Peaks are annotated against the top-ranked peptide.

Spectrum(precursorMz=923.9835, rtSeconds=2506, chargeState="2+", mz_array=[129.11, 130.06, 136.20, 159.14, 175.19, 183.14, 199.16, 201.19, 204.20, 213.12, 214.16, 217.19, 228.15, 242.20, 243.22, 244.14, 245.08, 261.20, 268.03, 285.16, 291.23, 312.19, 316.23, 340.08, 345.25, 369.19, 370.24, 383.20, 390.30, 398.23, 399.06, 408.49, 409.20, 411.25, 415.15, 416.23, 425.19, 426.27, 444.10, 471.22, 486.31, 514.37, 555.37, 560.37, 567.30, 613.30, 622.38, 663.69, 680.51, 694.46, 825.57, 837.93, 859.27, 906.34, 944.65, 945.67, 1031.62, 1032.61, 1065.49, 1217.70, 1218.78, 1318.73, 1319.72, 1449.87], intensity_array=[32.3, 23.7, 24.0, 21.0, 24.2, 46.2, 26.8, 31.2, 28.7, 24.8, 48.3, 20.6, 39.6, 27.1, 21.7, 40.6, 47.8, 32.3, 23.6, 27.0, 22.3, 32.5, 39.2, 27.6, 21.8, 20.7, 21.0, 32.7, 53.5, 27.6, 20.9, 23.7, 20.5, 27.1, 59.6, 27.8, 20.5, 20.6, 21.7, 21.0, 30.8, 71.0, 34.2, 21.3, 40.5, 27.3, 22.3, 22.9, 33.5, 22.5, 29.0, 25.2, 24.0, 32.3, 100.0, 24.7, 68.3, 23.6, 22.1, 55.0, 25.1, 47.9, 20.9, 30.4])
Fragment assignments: y2 = 204.20 | y3 = 291.23 | y4 = 390.30 | y6 = 560.37 | y10 = 944.65 | y11 = 1031.62 | y12 = 1217.70 | y13 = 1318.73 | y14 = 1449.87 | b5 = 398.23 | y1-18 = 129.11 | y5-17 = 486.31 | a3 = 242.20 | a5 = 370.24 | W immonium = 159.14 | y10 M+1 = 945.67 | y11 M+1 = 1032.61 | y12 M+1 = 1218.78 | y13 M+1 = 1319.72
Top hit: IGVGAMTWSPLACGIVSGK
ID confidence: 99%
Mods: none
Molecular formula: C82H135N21O23S2
Error: +2.3 ppm
Intensity explained: 34%
Bond coverage: 9 of 18
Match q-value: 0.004
Protein: Voltage-gated potassium channel subunit beta-2 (Kcnab2, P62482)
Residues: 236-254

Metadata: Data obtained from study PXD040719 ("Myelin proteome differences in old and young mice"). organism=Mus musculus. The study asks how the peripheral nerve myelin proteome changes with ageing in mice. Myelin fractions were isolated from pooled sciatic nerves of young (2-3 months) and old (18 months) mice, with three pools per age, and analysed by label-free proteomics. Conditions of this sample: strain: C57BL/6J; material: sciatic nerve myelin fraction (pooled nerves); extract: myelin isolated by sucrose gradient ultracentrifugation. The protease here was trypsin. MS2 spectra: HCD, acquired on Orbitrap Fusion Lumos. Low-resolution MS/MS; allow 0.5 m/z on fragment masses.